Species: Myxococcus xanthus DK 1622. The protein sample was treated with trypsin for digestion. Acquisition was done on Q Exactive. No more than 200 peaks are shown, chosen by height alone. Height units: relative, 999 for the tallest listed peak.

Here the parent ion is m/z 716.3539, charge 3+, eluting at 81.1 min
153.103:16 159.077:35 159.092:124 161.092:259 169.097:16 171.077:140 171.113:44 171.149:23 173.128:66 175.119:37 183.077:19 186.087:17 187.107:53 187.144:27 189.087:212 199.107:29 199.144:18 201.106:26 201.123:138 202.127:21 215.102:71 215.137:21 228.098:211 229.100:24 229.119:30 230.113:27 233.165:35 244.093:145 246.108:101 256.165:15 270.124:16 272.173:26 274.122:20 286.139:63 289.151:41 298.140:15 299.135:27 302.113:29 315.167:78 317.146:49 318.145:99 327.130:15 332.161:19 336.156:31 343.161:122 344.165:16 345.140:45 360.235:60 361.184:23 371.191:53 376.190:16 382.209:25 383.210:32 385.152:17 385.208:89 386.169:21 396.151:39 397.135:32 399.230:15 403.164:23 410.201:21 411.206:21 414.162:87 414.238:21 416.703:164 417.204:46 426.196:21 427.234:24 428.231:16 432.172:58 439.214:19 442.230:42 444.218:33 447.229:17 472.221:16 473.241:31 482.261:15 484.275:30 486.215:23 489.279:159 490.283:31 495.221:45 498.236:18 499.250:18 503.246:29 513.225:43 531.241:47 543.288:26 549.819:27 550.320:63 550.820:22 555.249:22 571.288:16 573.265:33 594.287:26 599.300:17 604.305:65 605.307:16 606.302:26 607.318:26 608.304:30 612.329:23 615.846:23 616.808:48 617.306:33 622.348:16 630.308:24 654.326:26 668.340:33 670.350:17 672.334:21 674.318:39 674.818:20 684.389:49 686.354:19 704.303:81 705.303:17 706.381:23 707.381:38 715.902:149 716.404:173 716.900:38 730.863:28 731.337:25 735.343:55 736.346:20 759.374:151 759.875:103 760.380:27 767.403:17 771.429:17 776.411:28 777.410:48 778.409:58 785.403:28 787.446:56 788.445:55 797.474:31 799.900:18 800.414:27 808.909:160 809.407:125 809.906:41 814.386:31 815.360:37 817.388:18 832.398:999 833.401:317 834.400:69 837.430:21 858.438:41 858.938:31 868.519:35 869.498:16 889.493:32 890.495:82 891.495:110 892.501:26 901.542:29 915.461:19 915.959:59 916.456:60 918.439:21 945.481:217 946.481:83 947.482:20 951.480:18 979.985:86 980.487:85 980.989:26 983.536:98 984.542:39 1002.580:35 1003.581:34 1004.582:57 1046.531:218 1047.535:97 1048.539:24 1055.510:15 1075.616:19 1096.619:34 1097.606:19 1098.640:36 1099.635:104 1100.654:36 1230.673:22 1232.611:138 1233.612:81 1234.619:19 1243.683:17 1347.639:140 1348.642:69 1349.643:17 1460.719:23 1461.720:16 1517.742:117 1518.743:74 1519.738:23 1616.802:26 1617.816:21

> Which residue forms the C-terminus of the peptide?
It is lysine (K).

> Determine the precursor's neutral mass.
2146.040 Da [(m/z − 1.00728) × 3].

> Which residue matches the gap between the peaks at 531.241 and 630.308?
A difference of 99.067 is observed; it matches valine (V), residue mass 99.068.

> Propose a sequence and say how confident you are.
STGADVVGLDWTLPMDEGRK - 0.99

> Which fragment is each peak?
832.398: y7 | 833.401: y7 isotope | 161.092: a2 | 1046.531: y9 | 945.481: y8 | 189.087: b2 | 228.098: b3-H2O | 416.703: y7 2+ | 808.909: y14 2+ | 489.279: y4 | 759.374: y13 2+ | 244.093: int GAD | 171.077: b2-H2O | 1347.639: y11 | 201.123: int LD-CO | 1232.611: y10 | 809.407: y14 2+ isotope | 159.092: imm. W | 343.161: int GADV | 1517.742: y13 | 759.875: y13 2+ isotope | 246.108: b3 | 1047.535: y9 isotope | 385.208: int ADVV | 414.162: b5-H2O | 979.985: y18 2+ | 980.487: y18 2+ isotope | 946.481: y8 isotope | 1233.612: y10 isotope | 1518.743: y13 isotope | 215.102: int DV | 1348.642: y11 isotope | 834.400: y7 2nd isotope | 604.305: y5 | 286.139: int ADV | 916.456: y16 2+ isotope | 360.235: y3 | 915.959: y16 2+ | 432.172: b5 | 735.343: y6 | 371.191: int DVVG | 187.107: int DV-CO | 317.146: b4 | 616.808: y10 2+ | 531.241: b6 | 417.204: y7 2+ isotope | 345.140: int TGAD | 171.113: int GL | 513.225: b6-H2O | 289.151: a4 | 809.906: y14 2+ 2nd isotope | 858.438: y15 2+ | 674.318: y11 2+ | 159.077: int TG | 617.306: y10 2+ isotope | 814.386: y7-H2O | 473.241: y8 2+ | 490.283: y4 isotope | 858.938: y15 2+ isotope | 229.119: int LD | 503.246: a6 | 302.113: int DW | 730.863: y12 2+ | 760.380: y13 2+ 2nd isotope | 187.144: int TL-CO | 800.414: b9 | 299.135: b4-H2O | 230.113: int TGA | 1616.802: y14 | 980.989: y18 2+ 2nd isotope | 201.106: int PM-CO | 1048.539: y9 2nd isotope | 229.100: int PM | 630.308: b7 | 1519.738: y13 2nd isotope | 171.149: int VV-CO | 403.164: int DWT | 1460.719: y12 | 1617.816: y14 isotope | 202.127: int LD-CO isotope | 215.137: int TL | 736.346: y6 isotope | 674.818: y11 2+ isotope | 947.482: y8 2nd isotope | 1234.619: y10 2nd isotope | 951.480: y17 2+ | 799.900: y14-H2O 2+ | 199.144: int VV | 385.152: int DWT-H2O | 1349.643: y11 2nd isotope | 1461.720: y12 isotope | 472.221: int GLDW | 605.307: y5 isotope | 344.165: int GADV isotope | 256.165: int VVG

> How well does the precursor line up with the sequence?
Compared with the calculated m/z (716.3528), the error amounts to +1.6 ppm.

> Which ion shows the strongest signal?
m/z 832.398 is labelled y7, which refers to the last 7 residues (PMDEGRK), charge 1+.

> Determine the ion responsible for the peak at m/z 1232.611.
You are looking at y10 at m/z 1232.611, which corresponds to the last 10 residues (WTLPMDEGRK), charge 1+.